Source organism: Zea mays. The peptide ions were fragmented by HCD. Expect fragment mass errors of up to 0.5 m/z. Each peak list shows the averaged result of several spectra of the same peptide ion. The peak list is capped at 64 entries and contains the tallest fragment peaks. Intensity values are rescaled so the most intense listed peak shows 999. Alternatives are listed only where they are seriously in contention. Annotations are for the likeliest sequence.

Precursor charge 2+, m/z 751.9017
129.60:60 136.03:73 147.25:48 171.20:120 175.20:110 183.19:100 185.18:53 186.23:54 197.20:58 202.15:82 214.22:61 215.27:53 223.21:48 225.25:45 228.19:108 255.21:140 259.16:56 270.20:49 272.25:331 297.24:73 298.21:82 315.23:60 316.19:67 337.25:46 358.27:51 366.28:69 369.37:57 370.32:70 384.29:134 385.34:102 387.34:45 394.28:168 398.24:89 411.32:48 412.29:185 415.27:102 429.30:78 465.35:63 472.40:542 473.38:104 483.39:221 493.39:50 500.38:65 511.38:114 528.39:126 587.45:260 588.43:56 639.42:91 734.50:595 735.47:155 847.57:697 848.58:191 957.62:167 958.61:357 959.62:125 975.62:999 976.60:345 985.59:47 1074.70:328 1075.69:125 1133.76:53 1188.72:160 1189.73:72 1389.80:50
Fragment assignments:
175.20 y1 +R
272.25 y2 +P
385.34 y3 +L
472.40 y4 +S
587.45 y5 +D
734.50 y6 +F
847.57 y7 +L
975.62 y8 +Q
1074.70 y9 +V
1188.72 y10 +N
1389.80 y13 +GGS
171.20 b2 +LG
228.19 b3 +G
315.23 b4 +S
429.30 b5 +N
528.39 b6 +V
255.21 y2-NH3
957.62 y8-H2O
958.61 y8-NH3
297.24 b4-H2O
298.21 b4-NH3
411.32 b5-H2O
412.29 b5-NH3
511.38 b6-NH3
639.42 b7-NH3
500.38 a6
473.38 y4 isotope
588.43 y5 isotope
735.47 y6 isotope
848.58 y7 isotope
959.62 y8-NH3 isotope
976.60 y8 isotope
1075.69 y9 isotope
1189.73 y10 isotope
Interpretation: LGGSNVQLFDSLPR - 99%
Elemental formula: C66H107N19O21; Theoretical neutral mass: 1501.7889 Da; Bond coverage: 13 of 13; Order taken from the database: none